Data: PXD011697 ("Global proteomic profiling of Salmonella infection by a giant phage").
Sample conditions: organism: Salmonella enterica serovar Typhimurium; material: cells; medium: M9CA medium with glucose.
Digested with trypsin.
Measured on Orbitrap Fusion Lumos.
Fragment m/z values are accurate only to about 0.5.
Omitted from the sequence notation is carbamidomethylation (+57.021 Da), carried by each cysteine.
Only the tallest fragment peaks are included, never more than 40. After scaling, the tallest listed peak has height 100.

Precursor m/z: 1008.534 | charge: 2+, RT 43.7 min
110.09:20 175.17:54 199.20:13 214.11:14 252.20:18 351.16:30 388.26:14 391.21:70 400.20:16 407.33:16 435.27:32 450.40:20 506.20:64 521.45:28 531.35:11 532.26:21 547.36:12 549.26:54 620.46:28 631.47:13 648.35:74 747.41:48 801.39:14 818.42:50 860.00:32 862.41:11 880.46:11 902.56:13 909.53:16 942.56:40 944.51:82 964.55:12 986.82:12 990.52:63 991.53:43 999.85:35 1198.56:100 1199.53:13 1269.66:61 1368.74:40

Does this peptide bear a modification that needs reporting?
No reportable modification.

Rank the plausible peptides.
1. TPVHNVVAPAQTTTAQPQR 99%

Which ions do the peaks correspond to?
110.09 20 immonium H
175.17 54 y1
199.20 13 b2
214.11 14 n/a
252.20 18 n/a
351.16 30 n/a
388.26 14 n/a
391.21 70 n/a
400.20 16 y3
407.33 16 a4
435.27 32 b4
450.40 20 n/a
506.20 64 n/a
521.45 28 n/a
531.35 11 b5-H2O
532.26 21 b5-NH3
547.36 12 n/a
549.26 54 b5
620.46 28 a6
631.47 13 b6-NH3
648.35 74 b6
747.41 48 b7
801.39 14 y7 or b8-NH3
818.42 50 b8
860.00 32 y16²⁺
862.41 11 n/a
880.46 11 n/a
902.56 13 y8
909.53 16 y17²⁺
942.56 40 n/a
944.51 82 n/a
964.55 12 n/a
986.82 12 n/a
990.52 63 n/a
991.53 43 n/a
999.85 35 parent-H2O²⁺
1198.56 100 y11
1199.53 13 y11 13C
1269.66 61 y12
1368.74 40 y13

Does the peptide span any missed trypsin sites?
The peptide contains none.

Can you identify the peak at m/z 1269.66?
Peak at m/z 1269.66, assigned y12: the last 12 residues (APAQTTTAQPQR), charge 1+.

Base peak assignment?
The ion observed at m/z 1198.56 is y11. It represents the last 11 residues (PAQTTTAQPQR), charge 1+.